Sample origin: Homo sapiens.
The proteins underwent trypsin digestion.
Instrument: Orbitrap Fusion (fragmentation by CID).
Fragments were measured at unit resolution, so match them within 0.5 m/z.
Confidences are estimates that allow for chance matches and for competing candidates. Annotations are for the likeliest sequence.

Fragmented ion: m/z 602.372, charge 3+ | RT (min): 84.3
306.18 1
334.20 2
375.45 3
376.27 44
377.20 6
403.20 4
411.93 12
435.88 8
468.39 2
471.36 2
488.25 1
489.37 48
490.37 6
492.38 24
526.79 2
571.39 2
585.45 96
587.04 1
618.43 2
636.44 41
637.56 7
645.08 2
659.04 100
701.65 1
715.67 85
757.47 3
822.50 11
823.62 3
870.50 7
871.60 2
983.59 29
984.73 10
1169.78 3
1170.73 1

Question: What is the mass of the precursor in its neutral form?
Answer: The calculation (m/z − 1.00728) × 3 returns 1804.094 Da.

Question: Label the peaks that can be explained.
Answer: y1 +K(tmt) = 376.27; y2 +I = 489.37; y3 +F = 636.44; y4 +W = 822.50; y4++ = 411.93; b5 = 757.47; b6 +L = 870.50; b6++ = 435.88; b7 +L = 983.59; b7++ = 492.38; b8 +W = 1169.78; b8++ = 585.45; b9++ +F = 659.04; b10++ +I = 715.67; y3-H2O = 618.43; y1 isotope = 377.20; y2 isotope = 490.37; y3 isotope = 637.56; y4 isotope = 823.62; b6 isotope = 871.60; b7 isotope = 984.73; b8 isotope = 1170.73

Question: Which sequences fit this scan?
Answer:
1. (tmt)-GVLEELLWFIK(tmt) - 99%

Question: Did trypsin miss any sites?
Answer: Count: 0.

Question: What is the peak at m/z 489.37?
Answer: The signal at m/z 489.37 is annotated y2: the last 2 residues (IK), charge 1+.

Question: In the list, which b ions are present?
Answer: b5, b6, b7, b8, b9 and b10.